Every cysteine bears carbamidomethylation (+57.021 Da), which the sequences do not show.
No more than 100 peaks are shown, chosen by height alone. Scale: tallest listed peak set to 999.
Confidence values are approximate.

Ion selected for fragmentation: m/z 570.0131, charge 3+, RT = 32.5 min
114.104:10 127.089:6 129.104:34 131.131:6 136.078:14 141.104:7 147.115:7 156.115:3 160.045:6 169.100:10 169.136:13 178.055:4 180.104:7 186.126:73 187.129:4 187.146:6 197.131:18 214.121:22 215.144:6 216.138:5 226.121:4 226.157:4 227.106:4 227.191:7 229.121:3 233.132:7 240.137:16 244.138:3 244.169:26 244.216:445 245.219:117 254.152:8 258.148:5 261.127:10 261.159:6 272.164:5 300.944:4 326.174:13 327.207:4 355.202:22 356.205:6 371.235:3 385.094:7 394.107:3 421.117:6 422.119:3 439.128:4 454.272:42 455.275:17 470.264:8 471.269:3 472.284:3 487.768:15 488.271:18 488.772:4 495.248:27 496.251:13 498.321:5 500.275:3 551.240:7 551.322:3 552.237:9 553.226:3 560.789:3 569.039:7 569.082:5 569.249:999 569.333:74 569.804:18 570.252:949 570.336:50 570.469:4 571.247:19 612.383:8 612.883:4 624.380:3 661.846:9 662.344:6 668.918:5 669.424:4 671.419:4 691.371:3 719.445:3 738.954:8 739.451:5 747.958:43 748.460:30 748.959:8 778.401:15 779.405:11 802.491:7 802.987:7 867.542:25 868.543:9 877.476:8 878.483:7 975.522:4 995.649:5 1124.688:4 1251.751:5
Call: NVGTIVEKPVTPTKPK
Reliability: very likely, 90%
Modifications: none | Intensity explained: 13% | Bonds covered: 10 of 15 | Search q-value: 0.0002 | Protein match: Peptidase (CNY62_04245, A0A1D2LLM6) | Residues: 186-201 | Residues the ladder does not order: N1-V2, P9-V10, T11-K14
Ion assignments: 129.104 (y(1)-H2O+), 147.115 (y(1)+), 186.126 (a(2)+), 187.129 (a(2)+ 13C), 214.121 (b(2)+), 226.157 (y(2)-H2O+), 240.137 (internal VGT-H2O), 244.169 (y(2)+), 254.152 (internal GTI-H2O), 258.148 (internal VGT), 272.164 (internal GTI), 327.207 (y(6)-H2O++), 355.202 (internal EKP), 356.205 (internal EKP 13C), 371.235 (internal VGTI), 454.272 (internal VEKP), 455.275 (internal VEKP 13C), 498.321 (y(9)++), 612.383 (y(11)++), 612.883 (y(11)++ 13C), 624.380 (internal PVTPTK), 668.918 (y(12)++), 669.424 (y(12)++ 13C), 671.419 (y(6)+), 719.445 (y(13)++), 738.954 (y(14)-H2O++), 739.451 (y(14)-H2O++ 13C), 747.958 (y(14)++), 748.460 (y(14)++ 13C), 748.959 (y(14)++ 13C2), 867.542 (y(8)+), 868.543 (y(8)+ 13C), 1124.688 (y(10)+)

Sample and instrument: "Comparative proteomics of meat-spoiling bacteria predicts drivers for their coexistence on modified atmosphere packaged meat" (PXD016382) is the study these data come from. Proteolysis: trypsin. The instrument in this experiment was Q Exactive HF-X; ions were fragmented by HCD.